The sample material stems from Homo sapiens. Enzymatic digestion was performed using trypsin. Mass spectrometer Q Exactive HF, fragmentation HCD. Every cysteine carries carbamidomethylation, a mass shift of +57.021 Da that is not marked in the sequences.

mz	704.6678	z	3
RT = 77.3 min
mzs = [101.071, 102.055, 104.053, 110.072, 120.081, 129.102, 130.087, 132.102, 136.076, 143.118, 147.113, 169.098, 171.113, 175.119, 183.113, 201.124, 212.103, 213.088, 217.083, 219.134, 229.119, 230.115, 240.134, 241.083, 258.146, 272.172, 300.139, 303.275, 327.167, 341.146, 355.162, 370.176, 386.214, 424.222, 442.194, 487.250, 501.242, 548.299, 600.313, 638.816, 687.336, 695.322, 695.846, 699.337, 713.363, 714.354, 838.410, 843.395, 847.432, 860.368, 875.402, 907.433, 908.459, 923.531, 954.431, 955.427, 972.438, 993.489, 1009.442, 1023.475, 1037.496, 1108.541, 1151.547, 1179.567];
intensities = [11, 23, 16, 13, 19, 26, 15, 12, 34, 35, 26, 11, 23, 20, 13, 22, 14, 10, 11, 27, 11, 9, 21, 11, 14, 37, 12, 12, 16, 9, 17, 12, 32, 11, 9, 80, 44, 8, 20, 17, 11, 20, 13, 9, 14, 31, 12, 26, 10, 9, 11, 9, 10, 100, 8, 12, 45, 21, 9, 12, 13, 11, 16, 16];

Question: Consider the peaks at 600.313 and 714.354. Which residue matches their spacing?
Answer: The separation is 114.041, consistent with asparagine (N) at residue mass 114.043.

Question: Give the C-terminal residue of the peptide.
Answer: Arginine, symbol R.

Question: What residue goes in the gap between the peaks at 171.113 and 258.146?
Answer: It works out to 87.033, which fits serine (S) (residue mass 87.032).

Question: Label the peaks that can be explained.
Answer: 101.071 is imm Q, 102.055 is imm E, 143.118 is a(2)+, 171.113 is b(2)+, 175.119 is y(1)+, 240.134 is b(3)-H2O+, 258.146 is b(3)+, 272.172 is y(2)+, 327.167 is b(4)-H2O+, 355.162 is PEQ internal, 386.214 is y(3)+, 424.222 is b(5)-H2O+, 442.194 is SPEQ internal, 501.242 is y(4)+, 600.313 is y(5)+, 699.337 is b(7)+, 714.354 is y(6)+, 843.395 is y(7)+, 875.402 is y(16)-H2O++, 954.431 is y(8)-H2O+, 972.438 is y(8)+, 1023.475 is b(11)-H2O+

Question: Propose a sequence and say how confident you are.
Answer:
1) GLSSPEQSPGTVEENVDNPR (prob. 0.99)

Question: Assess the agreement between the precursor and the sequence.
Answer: Taking 704.6662 as the calculated m/z, the error equals +2.3 ppm.

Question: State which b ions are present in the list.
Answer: b2, b3 and b7.